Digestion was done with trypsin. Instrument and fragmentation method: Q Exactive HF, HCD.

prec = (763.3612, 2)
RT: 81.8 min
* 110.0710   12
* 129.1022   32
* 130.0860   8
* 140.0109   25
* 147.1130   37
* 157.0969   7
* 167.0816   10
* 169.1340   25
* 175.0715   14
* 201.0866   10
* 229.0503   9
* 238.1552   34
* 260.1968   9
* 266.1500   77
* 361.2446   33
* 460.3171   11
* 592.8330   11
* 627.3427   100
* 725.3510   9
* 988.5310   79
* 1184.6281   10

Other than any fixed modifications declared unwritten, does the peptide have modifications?
Yep: phosphorylation on S3.

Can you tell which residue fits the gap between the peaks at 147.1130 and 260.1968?
Subtraction gives 113.0838, which matches the residue mass of leucine or isoleucine (L/I) (113.0841).

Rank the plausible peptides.
SSS[+79.9663]PVGEDQVVTIK
Confidence: firm, 99%

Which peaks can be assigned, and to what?
627.3427	y12-98^2+
988.5310	y9
147.1130	y1
361.2446	y3
129.1022	y1-18
175.0715	b2
592.8330	y11^2+
460.3171	y4
260.1968	y2
130.0860	y1-17
157.0969	internal VG